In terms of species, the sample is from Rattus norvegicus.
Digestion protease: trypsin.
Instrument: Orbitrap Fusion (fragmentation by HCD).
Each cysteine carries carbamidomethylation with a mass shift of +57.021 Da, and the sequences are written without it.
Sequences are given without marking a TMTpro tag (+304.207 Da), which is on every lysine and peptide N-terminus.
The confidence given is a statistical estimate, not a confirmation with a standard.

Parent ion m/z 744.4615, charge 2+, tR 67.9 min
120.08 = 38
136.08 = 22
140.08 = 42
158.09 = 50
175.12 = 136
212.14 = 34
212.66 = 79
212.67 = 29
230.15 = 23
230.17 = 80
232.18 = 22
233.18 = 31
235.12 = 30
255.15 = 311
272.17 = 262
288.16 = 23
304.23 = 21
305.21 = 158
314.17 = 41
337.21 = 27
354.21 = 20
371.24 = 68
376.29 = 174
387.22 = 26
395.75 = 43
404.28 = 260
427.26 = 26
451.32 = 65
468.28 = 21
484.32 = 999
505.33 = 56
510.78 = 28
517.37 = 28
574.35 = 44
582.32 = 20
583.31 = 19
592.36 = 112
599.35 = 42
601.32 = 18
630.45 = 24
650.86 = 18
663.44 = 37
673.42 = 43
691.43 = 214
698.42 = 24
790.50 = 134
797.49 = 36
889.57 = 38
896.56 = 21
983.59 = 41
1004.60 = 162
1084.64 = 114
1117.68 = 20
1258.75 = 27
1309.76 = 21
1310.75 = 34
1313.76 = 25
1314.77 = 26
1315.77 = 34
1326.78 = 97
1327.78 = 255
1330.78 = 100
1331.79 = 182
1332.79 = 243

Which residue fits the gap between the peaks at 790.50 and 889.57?
A gap of 99.07 fits valine (V), residue mass 99.07.

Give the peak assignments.
484.32 y4
255.15 y2-NH3
272.17 y2
404.28 b1
691.43 b4
376.29 a1
1004.60 b7
305.21 intact tag
175.12 y1
790.50 b5
1084.64 y10
592.36 b3
371.24 y3
505.33 b2
158.09 y1-NH3
574.35 b3-H2O
673.42 b4-H2O
599.35 y5
314.17 VVD internal
983.59 y9
889.57 b6
663.44 a4
797.49 y7
387.22 TSVV internal
427.26 VVDI internal
698.42 y6
288.16 TSV internal
896.56 y8
354.21 y3-NH3
1117.68 b8
582.32 y5-NH3

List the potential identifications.
VTSVVVDIVPR (0.99)

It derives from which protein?
Acylamino-acid-releasing enzyme (Apeh, P13676), residues 340 to 350.

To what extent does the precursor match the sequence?
Taking 744.4595 as the calculated m/z, the error equals +2.7 ppm.

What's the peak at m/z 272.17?
The signal at m/z 272.17 corresponds to y2, namely the last 2 residues (PR), charge 1+.

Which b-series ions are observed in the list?
b1, b2, b3, b4, b5, b6, b7 and b8.